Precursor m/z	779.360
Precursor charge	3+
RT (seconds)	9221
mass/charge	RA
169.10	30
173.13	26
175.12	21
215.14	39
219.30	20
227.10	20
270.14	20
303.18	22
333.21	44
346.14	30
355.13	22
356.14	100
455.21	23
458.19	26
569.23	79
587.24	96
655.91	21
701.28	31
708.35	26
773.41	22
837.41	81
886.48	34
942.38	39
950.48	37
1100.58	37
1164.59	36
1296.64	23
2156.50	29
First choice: QQDSQPEEVMDVLEM[Oxidation]VESVK, fairly confident
PTMs: oxidation on M15 | Explained intensity: 73% | Protein match: Pinin (Pnn, O35691) | Location: 377-396
What each peak is: y3 333.21 | y6 708.35 | y7 837.41 | y8 950.48 | y10 1164.59 | b5 587.24 | b8 942.38 | y7-64 773.41 | y8-64 886.48 | y10-64 1100.58 | b3-17 355.13 | b5-18 569.23 | PE internal 227.10 | VMD internal 346.14 | PEE internal 356.14 | PEEV internal 455.21 | PEEVMD internal 701.28

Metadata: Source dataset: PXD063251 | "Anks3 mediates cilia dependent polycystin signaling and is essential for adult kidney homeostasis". Derived from Mus musculus. Recorded for this sample: strain: Pkd1 flox/flox; Pax8rtTA; TetOCre; material: primary kidney cell culture; extract: anti-Anks3 immunoprecipitate, 75 kDa gel band. Protease: trypsin. MS/MS acquired on Q Exactive Plus.